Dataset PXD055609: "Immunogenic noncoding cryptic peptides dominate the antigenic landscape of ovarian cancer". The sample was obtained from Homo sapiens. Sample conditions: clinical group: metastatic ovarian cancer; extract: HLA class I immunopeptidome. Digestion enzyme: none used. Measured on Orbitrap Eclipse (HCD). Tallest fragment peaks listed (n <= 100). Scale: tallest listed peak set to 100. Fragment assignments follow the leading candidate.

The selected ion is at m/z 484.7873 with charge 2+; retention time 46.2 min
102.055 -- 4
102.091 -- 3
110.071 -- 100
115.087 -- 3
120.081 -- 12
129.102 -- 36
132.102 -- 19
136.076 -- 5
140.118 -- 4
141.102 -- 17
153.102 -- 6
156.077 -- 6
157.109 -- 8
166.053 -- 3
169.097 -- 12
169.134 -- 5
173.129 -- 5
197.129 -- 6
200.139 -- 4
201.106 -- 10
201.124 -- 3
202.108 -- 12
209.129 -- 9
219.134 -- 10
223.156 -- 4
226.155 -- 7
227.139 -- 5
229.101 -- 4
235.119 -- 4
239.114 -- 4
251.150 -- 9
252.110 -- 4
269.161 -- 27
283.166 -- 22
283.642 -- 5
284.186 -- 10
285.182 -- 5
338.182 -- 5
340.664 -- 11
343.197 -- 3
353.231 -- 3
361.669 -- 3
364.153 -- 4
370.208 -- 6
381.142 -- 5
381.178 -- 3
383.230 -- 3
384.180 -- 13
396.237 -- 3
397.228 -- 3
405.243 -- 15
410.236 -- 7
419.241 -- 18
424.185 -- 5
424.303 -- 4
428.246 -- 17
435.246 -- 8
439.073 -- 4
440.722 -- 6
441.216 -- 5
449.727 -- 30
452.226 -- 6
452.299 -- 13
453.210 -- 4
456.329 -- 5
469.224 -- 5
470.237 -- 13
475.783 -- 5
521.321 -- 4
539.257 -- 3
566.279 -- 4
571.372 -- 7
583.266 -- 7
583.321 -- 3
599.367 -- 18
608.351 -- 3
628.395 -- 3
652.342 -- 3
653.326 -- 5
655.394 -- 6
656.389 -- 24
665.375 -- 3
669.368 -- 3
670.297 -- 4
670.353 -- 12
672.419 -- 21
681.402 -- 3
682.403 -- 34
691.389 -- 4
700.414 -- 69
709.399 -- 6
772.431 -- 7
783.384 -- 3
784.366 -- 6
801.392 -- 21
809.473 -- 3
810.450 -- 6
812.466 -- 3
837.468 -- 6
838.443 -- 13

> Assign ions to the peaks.
imm H at 110.071 | b6 at 700.414 | b6-H2O at 682.403 | y2 at 269.161 | a6 at 672.419 | y1 at 132.102 | b5 at 599.367 | b7^2 at 419.241 | b4 at 452.299 | imm F at 120.081 | y2-H2O at 251.150 | a5 at 571.372 | b7-H2O^2 at 410.236 | b7 at 837.468 | y3 at 370.208 | prec-H2O^2 at 475.783 | a4 at 424.303 | b3 at 353.231 | y7 at 812.466

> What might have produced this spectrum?
RPVVFTHL
Confidence: 0.99
Probably co-isolated: APMSLHNSL, 2+, precursor 485.24. Ions: b2 at 169.097 | y2 at 219.134 | y4 at 470.237 | y5 at 583.321 | y6 at 670.353 | y7 at 801.392